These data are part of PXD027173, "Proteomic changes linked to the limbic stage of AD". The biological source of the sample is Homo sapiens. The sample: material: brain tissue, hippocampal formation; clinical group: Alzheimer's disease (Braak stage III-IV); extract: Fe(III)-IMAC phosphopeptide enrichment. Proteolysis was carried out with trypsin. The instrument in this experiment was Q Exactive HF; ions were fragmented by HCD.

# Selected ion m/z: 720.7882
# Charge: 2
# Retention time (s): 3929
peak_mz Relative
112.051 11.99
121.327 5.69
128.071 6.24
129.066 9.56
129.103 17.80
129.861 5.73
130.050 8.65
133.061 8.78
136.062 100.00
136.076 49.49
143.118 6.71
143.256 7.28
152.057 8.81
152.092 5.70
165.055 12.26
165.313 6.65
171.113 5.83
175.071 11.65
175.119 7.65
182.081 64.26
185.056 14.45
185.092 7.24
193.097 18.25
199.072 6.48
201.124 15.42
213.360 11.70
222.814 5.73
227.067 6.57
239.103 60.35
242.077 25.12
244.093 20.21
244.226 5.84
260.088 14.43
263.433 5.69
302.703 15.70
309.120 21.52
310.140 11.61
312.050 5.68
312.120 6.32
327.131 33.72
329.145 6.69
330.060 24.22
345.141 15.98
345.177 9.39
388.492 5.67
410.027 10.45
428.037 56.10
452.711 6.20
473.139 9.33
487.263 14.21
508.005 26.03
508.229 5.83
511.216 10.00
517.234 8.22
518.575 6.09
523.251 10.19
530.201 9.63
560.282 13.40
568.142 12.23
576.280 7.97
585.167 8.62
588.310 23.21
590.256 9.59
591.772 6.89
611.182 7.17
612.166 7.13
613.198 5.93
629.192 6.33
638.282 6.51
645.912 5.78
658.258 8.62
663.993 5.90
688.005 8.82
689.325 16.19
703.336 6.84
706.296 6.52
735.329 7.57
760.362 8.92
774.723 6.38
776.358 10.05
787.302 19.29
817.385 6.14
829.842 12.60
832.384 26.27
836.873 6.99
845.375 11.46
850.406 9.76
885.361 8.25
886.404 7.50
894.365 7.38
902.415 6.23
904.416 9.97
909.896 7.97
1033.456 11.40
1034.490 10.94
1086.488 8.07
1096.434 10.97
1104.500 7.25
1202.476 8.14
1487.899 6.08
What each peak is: 182.081 y1 +Y, 239.103 y2 +G, 310.140 y3 +A, 638.282 y6 +AQE, 735.329 y7 +P, 832.384 y8 +P, 1096.434 y10 +PS(ph), 345.141 b3 +ESQ, 1202.476 b11, 199.072 b2-H2O, 327.131 b3-H2O, 511.216 b5-H3PO4, 776.358 b8-H3PO4, 904.416 b9-H3PO4, 1033.456 b10-H3PO4, 1104.500 b11-H3PO4, 329.145 int. AQE, 523.251 int. PPAQE, 530.201 int. PS(ph)PPA, 658.258 int. PS(ph)PPAQ, 136.076 imm(Y)
Plausible peptides:
* ESQPS(ph)PPAQEAGY - very high
Molecular formula: C58H86N15O26P
Calculated monoisotopic mass: 1439.5606 Da
Matched intensity: 29%
Cleavages seen: 7 of 12
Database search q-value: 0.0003
Organism: Homo sapiens
Neutral mass: 1439.562 Da
Order not fixed by the main ion series: E1-Q3, P4-S5, A8-E10